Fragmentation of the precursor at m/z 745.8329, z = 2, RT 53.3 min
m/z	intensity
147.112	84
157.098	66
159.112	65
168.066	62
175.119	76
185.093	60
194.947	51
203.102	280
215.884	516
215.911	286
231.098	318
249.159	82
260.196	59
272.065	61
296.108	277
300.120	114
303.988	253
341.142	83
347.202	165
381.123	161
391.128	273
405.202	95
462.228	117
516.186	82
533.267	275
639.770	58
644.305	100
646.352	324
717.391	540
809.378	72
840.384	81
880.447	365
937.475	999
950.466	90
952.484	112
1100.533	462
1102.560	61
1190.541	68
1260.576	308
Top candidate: TEC[+57.0215]YGYALADATR
ID confidence: 99%
Mods: carbamidomethylation on C3 | Molecular formula: C63H95N17O23S | Calculated mass: 1489.6507 Da | Precursor error: +0.3 ppm | Cleavages seen: 10 of 12 | Protein match: Serine/threonine-protein phosphatase (PPP5C, F1N719) | Residues the ladder does not order: T1-E2, A11-T12
Labelled peaks:
175.119: y1+
347.202: y3+
462.228: y4+
533.267: y5+
646.352: y6+
717.391: y7+
880.447: y8+
937.475: y9+
1100.533: y10+
1260.576: y11+
231.098: b2+
391.128: b3+
203.102: a2+
381.123: int C[+57.0215]YG

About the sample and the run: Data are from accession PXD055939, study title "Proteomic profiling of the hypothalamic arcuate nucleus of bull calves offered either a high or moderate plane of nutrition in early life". Source organism: Bos taurus. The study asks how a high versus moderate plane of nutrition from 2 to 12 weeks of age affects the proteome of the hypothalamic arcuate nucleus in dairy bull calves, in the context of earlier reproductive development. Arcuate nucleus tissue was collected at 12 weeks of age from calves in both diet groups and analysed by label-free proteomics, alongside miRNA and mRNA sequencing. The sample: material: hypothalamic arcuate nucleus. Peptides were generated by digestion with trypsin. Spectra were recorded on Q Exactive HF using HCD fragmentation.